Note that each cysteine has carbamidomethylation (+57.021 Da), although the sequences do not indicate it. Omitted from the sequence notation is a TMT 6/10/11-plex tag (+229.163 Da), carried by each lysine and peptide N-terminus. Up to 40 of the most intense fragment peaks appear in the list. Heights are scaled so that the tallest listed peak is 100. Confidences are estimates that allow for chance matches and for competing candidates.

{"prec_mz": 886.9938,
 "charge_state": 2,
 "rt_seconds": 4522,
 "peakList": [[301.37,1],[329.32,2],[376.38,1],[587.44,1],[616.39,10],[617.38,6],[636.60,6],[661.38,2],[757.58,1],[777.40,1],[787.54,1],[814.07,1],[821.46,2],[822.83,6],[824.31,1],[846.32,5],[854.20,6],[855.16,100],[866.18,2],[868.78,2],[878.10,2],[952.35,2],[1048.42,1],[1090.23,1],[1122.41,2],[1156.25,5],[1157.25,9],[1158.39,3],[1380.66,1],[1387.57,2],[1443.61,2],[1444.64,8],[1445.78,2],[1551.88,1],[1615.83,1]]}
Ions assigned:
1444.64 y10
329.32 b1 +V
878.10 prec-H2O²⁺
1445.78 y10+i
Top candidate: VGFQYQGIM[Oxidation]QK
Reliability: fairly confident
Other possibilities: nothing close
Calculated monoisotopic mass: 1771.9697 Da | Source protein: YLP motif-containing protein 1 (YLPM1, P49750) | Location: 398-408 | Protein's organism: Homo sapiens | Neutral mass: 1771.973 Da

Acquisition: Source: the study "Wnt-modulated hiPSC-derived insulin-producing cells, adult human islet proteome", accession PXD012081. The origin of the sample is Homo sapiens. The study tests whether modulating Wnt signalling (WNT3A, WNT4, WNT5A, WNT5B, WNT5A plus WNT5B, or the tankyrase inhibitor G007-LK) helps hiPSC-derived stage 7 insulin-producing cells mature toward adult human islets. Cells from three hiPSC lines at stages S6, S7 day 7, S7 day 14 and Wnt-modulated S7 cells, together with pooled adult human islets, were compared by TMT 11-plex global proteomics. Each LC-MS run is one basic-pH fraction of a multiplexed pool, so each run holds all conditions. Recorded for this sample: run type: fraction series; material: hiPSC-derived pancreatic endocrine cells and adult pancreatic islets (mixed in TMT pool); extract: basic pH reversed-phase peptide fraction. Cleaved with trypsin. Measured on Orbitrap Fusion (CID). MS2 resolution: low (0.5 m/z tolerance).